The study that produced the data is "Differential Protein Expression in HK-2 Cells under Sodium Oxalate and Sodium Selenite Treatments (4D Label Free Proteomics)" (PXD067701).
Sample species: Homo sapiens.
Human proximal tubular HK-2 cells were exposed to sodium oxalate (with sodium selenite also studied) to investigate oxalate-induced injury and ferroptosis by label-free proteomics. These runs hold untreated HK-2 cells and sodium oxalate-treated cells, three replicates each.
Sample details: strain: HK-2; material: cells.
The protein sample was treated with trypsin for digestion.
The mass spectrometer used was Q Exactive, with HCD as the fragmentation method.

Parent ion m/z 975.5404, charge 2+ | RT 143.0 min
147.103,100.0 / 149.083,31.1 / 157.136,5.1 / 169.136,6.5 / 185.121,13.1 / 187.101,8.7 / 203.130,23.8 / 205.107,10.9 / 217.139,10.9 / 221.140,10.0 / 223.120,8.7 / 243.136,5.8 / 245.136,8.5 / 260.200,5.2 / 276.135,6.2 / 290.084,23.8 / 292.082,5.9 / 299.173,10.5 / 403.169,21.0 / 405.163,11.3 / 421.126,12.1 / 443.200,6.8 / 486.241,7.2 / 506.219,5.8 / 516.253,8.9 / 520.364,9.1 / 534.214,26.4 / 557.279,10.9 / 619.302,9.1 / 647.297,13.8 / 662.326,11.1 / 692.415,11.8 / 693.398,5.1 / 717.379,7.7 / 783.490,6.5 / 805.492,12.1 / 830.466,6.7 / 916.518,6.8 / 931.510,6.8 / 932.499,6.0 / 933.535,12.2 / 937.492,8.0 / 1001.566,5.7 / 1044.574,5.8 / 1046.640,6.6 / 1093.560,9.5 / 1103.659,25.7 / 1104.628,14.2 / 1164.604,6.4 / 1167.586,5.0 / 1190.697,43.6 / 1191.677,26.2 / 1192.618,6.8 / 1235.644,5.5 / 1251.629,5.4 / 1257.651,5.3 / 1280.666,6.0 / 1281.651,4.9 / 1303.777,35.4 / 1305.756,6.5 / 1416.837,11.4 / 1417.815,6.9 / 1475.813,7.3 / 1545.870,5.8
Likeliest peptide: IMC(+57.02)EILSGLQLGDFLIK [0.99]
Calculated mass: 1949.0366 Da; Explained intensity: 41%; Protein's organism: Homo sapiens; Measured neutral mass: 1949.066 Da
Peaks accounted for: [(260.200, "y2"), (520.364, "y4"), (692.415, "y6"), (805.492, "y7"), (933.535, "y8"), (1046.640, "y9"), (1103.659, "y10"), (1190.697, "y11"), (1303.777, "y12"), (1416.837, "y13"), (1545.870, "y14"), (245.136, "b2"), (405.163, "b3"), (534.214, "b4"), (647.297, "b5"), (916.518, "y8-NH3"), (217.139, "a2"), (506.219, "a4"), (619.302, "a5"), (299.173, "internal-GLQ"), (403.169, "internal-C(+57.02)EI"), (421.126, "internal-MC(+57.02)E"), (516.253, "internal-C(+57.02)EIL")]